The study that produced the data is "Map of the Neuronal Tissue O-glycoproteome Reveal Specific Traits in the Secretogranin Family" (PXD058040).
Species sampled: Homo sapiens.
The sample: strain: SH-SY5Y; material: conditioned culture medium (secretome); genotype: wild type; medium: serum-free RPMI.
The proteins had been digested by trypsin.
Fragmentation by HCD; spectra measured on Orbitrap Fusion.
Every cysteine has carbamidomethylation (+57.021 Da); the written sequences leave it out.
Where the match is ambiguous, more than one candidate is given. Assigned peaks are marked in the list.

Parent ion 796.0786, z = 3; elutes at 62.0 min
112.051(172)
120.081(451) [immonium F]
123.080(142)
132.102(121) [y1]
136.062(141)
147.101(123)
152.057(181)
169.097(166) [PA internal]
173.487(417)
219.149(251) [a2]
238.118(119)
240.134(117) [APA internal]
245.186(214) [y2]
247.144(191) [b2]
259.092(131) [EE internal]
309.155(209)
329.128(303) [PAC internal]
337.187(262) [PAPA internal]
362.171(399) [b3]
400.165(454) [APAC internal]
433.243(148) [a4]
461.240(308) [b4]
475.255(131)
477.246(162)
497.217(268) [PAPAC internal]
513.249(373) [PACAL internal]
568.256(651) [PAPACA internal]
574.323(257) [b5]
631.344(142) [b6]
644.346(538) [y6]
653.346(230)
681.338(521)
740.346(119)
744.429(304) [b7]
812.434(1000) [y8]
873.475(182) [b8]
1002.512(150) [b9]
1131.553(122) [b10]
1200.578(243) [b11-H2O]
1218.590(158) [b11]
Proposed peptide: FVDVLGLEEESLGSVPAPACALL - 99%
Monoisotopic mass: 2385.2138 Da
Error: +0.1 ppm
Share of listed intensity explained: 75%
Bonds covered: 14 of 22
Source protein: Ubiquitin carboxyl-terminal hydrolase isozyme L1 (UCHL1, P09936)
Position in protein: 28-50
Measured neutral mass: 2385.214 Da
Termini: one end was not made by the enzyme
Residues the ladder does not order: F1-V2, L12-V15, P16-A17, P18-A21